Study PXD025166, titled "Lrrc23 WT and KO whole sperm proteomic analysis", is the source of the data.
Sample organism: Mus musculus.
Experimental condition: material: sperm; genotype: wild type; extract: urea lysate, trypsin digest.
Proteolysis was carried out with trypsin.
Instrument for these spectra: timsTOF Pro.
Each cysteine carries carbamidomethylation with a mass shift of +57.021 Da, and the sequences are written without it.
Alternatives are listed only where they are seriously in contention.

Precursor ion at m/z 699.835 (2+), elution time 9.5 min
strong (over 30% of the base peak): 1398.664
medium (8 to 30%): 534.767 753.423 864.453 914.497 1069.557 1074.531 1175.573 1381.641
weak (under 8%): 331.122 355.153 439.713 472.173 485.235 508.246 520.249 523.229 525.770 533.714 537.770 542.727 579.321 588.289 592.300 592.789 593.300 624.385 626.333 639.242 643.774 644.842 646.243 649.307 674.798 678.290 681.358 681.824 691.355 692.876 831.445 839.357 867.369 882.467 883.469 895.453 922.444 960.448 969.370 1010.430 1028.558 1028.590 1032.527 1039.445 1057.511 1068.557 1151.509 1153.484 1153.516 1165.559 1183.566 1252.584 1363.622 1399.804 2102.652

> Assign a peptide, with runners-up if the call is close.
TNDWEEHLQVK
Confidence in the match: firm
Close rivals: n/a

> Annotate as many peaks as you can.
* 1398.66 = precursor
* 753.42 = y6
* 864.45 = y7-H2O
* 534.77 = y8(2+)
* 1068.56 = y8
* 1183.57 = y9
* 1153.48 = b9
* 646.24 = b5
* 649.31 = y10(2+)
* 331.12 = b3
* 882.47 = y7
* 624.39 = y5
* 508.25 = int. EHLQ
* 1165.56 = y9-H2O
* 592.30 = y9(2+)
* 525.77 = y8-H2O(2+)
* 1252.58 = b10

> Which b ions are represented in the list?
b3, b5, b9 and b10.